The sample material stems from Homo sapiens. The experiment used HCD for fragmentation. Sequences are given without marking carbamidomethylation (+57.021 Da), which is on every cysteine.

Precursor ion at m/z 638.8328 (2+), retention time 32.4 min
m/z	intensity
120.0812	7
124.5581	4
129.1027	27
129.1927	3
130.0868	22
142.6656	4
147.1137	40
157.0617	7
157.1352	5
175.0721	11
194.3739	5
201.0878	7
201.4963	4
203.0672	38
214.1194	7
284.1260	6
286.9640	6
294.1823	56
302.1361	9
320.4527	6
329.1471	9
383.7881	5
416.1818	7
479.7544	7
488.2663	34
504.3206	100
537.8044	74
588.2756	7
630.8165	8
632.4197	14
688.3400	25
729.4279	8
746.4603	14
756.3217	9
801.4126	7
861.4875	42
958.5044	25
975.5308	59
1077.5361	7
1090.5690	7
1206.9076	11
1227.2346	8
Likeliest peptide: SDVNDNKPIFK
Estimated confidence: 99%
Mass error: +4.0 ppm; Intensity explained: 82%; Taxon: Homo sapiens; Neutral mass: 1275.651 Da
Marked peaks: 147.1137 is y1+, 294.1823 is y2+, 504.3206 is y4+, 632.4197 is y5+, 746.4603 is y6+, 861.4875 is y7+, 975.5308 is y8+, 488.2663 is y8++, 537.8044 is y9++, 203.0672 is b2+, 302.1361 is b3+, 416.1818 is b4+, 129.1027 is y1-H2O+, 130.0868 is y1-NH3+, 729.4279 is y6-NH3+, 958.5044 is y8-NH3+, 479.7544 is y8-NH3++, 284.1260 is b3-H2O+, 756.3217 is b7-NH3+, 175.0721 is a2+, 214.1194 is VN internal, 329.1471 is DVN internal, 120.0812 is imm F